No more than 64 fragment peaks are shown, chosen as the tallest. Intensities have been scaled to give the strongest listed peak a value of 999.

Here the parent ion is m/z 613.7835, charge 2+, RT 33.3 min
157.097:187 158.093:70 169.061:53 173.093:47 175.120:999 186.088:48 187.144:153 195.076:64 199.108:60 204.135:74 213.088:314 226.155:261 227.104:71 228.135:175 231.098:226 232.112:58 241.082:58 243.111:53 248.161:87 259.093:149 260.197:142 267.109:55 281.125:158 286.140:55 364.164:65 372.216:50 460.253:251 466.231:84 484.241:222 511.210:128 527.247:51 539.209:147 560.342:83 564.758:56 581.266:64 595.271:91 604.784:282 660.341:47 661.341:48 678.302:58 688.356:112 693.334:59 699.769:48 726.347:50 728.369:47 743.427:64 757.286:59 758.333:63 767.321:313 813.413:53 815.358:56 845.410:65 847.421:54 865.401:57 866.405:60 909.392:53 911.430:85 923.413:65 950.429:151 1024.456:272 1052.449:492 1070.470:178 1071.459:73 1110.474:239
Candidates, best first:
1. VGGSSEVEVGER, carrying a sodium ion in place of a proton (+21.982 Da) at an undetermined site (very weak)
Observed mass: 1225.552 Da
Interpreted peaks: y1 +R (175.120), y4 +VGE (460.253), y10 (1070.470), b2 +VG (157.097), b6 (539.209), b8 +VE (767.321), b10 +VG (923.413), b11 +E (1052.449), y1-NH3 (158.093), y8-NH3 (909.392), y11-NH3 (1110.474), a6 (511.210), a11 (1024.456), parent-H2O++ (604.784), internal EVG (286.140)

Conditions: Protein cleavage by trypsin. Instrument: Q Exactive, HCD.